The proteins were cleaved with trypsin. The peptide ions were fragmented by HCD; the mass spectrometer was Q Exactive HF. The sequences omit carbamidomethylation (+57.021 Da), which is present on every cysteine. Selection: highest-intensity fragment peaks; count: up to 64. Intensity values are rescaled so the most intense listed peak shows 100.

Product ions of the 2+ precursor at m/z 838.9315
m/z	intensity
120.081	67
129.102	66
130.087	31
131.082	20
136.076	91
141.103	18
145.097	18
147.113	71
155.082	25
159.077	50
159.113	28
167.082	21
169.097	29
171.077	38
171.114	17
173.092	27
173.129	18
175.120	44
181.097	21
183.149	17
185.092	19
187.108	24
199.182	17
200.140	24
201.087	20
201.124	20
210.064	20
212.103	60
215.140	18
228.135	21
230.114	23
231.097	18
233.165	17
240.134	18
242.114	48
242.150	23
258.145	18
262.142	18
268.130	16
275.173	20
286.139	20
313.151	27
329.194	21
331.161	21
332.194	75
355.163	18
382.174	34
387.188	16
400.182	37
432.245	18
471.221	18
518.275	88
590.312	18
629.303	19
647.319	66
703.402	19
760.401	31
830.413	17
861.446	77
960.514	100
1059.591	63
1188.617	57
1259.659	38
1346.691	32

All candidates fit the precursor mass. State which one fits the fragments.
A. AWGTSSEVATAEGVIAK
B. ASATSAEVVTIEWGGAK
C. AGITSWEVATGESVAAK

(B)
Totals of matched b and y ions: 1 for A, 15 for B and 2 for C.

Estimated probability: 99%
Labelled peaks: 147.11: y1, 275.17: y3, 332.19: y4, 518.28: y5, 647.32: y6, 760.40: y7, 861.45: y8, 960.51: y9, 1059.59: y10, 1188.62: y11, 1259.66: y12, 1346.69: y13, 159.08: b2, 230.11: b3, 331.16: b4, 129.10: y1-H2O, 130.09: y1-NH3, 200.14: y2-H2O, 201.12: y2-NH3, 258.15: y3-NH3, 629.30: y6-H2O, 212.10: b3-H2O, 313.15: b4-H2O, 400.18: b5-H2O, 471.22: b6-H2O, 131.08: a2, 830.41: parent-NH3++, 145.10: int. AT-CO, 155.08: int. AT-H2O, 173.09: int. AT, 201.09: int. AE, 215.14: int. TI, 387.19: int. SAEV